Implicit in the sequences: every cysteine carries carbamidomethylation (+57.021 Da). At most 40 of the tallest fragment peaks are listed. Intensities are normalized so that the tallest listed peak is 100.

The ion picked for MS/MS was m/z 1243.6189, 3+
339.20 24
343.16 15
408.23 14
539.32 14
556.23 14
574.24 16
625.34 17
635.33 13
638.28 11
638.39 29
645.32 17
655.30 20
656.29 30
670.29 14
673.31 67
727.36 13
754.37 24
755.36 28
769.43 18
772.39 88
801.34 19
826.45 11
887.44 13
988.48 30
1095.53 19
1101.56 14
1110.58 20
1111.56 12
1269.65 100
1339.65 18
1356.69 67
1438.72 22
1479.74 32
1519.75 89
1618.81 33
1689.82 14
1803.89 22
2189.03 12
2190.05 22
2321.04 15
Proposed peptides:
#1 NVESSGVVPQISLVMGPCAGGAVYSPAITDFTFMVK: 90%
Modified residues: only the fixed ones; Elemental formula: C166H262N40O51S3; Calculated mass: 3727.8300 Da; Mass error: +1.3 ppm; Matched intensity: 80%; Bond coverage: 15 of 35; Taxon: Nematostella vectensis; Neutral mass: 3727.835 Da
Ions assigned: 1269.65 is y_11, 1519.75 is y_13, 772.39 is b_8, 1356.69 is y_12, 673.31 is b_7, 1618.81 is y_14, 656.29 is b_7-NH3, 988.48 is y_8, 638.39 is PQISLV internal, 755.36 is b_8-NH3, 339.20 is PQI internal, 754.37 is b_8-H2O, 1803.89 is y_17, 2190.05 is y_21+i, 655.30 is b_7-H2O, 1110.58 is b_11, 1339.65 is y_12-NH3, 645.32 is a_7, 625.34 is y_5, 574.24 is b_6, 343.16 is b_3, 539.32 is PQISL internal, 1101.56 is y_9, 556.23 is b_6-H2O, 887.44 is y_7, 635.33 is y_11²⁺, 2189.03 is y_21

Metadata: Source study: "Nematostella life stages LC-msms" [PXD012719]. Taxonomy: Nematostella vectensis. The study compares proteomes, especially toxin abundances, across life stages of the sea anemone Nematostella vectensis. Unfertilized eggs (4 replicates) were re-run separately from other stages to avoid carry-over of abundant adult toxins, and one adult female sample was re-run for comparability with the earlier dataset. Digestion of the proteins employed trypsin. Note that the data were acquired on Q Exactive with HCD fragmentation.